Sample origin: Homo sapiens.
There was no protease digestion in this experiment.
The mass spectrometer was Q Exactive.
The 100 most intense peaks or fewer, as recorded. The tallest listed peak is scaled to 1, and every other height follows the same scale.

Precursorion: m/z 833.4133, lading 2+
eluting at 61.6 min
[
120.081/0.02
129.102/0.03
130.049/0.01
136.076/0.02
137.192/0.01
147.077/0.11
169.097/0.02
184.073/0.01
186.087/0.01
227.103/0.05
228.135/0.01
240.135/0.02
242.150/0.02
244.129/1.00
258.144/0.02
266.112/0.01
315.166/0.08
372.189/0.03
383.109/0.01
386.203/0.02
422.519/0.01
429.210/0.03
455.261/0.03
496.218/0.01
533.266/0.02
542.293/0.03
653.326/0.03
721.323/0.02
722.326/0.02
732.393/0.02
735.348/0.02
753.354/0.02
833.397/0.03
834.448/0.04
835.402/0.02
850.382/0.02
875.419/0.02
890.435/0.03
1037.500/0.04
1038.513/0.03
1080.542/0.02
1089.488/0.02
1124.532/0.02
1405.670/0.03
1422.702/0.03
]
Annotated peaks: 120.081 -> F immonium | 130.049 -> y(1)-NH3+ | 136.076 -> Y immonium | 147.077 -> y(1)+ | 169.097 -> internal AP | 186.087 -> internal NA | 227.103 -> y(2)-NH3+ | 228.135 -> internal IN | 240.135 -> b(3)-H2O+ | 242.150 -> internal LQ | 244.129 -> y(2)+ | 258.144 -> b(3)+ | 315.166 -> y(3)+ | 372.189 -> internal NTGV | 386.203 -> b(4)+ | 429.210 -> y(4)+ | 496.218 -> internal QFGY | 533.266 -> b(5)+ | 542.293 -> y(5)+ | 735.348 -> b(7)-H2O+ | 753.354 -> b(7)+ | 1124.532 -> b(11)+ | 1405.670 -> b(14)-NH3+ | 1422.702 -> b(14)+
Best hit: GSLQFGYNTGVINAPQ (99%)
Modifications: none
Bond coverage: 9 of 15
Taxon: Homo sapiens
Precursor neutral mass: 1664.812 Da